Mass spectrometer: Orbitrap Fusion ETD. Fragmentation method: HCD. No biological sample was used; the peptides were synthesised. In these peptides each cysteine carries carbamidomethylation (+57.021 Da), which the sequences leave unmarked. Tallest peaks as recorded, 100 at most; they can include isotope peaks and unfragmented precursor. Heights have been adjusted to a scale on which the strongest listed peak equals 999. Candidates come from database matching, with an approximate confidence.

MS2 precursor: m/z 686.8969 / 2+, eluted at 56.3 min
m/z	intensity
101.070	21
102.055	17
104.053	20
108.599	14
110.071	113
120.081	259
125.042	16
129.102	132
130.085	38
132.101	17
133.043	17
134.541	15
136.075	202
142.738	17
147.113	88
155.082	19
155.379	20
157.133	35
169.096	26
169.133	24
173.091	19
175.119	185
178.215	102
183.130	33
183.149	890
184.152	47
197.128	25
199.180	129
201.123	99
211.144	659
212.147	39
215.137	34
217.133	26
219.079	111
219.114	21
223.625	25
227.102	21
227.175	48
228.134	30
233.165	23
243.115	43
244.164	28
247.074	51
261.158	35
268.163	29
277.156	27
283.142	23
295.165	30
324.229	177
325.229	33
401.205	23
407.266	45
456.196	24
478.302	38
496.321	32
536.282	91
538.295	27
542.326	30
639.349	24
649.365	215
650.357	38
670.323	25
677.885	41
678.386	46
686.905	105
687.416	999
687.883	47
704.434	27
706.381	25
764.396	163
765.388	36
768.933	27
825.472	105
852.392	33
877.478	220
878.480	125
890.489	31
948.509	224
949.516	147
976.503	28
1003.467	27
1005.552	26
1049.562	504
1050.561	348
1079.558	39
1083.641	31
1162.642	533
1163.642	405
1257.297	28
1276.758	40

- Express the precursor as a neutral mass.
  (m/z − 1.00728) × 2 = 1371.779 Da.

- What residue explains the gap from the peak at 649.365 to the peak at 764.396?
  The two peaks differ by 115.031; this matches aspartate (D), residue mass 115.027.

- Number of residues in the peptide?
  It has 12 residues.

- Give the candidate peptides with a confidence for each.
  #1 PILTALDIFVDR (firm, 99%)

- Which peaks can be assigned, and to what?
  183.149	a2
211.144	b2
1162.642	y10
1049.562	y9
1163.642	y10 M+1
1050.561	y9 M+1
120.081	imm F
948.509	y8
877.478	y7
649.365	y5
175.119	y1
324.229	b3
764.396	y6
949.516	y8 M+1
199.180	internal IL-CO
878.480	y7 M+1
536.282	y4
227.175	internal IL
184.152	a2 M+1
678.386	prec-NH3++
407.266	b4-H2O
677.885	prec-H2O++
212.147	b2 M+1
478.302	b5-H2O
765.388	y6 M+1
261.158	internal IF
215.137	internal LT
325.229	b3 M+1
1083.641	b10
197.128	internal LT-H2O
401.205	internal TALD
233.165	internal IF-CO
173.091	internal TA
155.082	internal TA-H2O

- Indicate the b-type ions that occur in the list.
  b2, b3 and b10.

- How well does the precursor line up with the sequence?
  m/z (calc) = 686.8954; error = +2.2 ppm.

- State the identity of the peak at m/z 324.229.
  The identity of the m/z 324.229 peak is b3: the first 3 residues (PIL), charge 1+.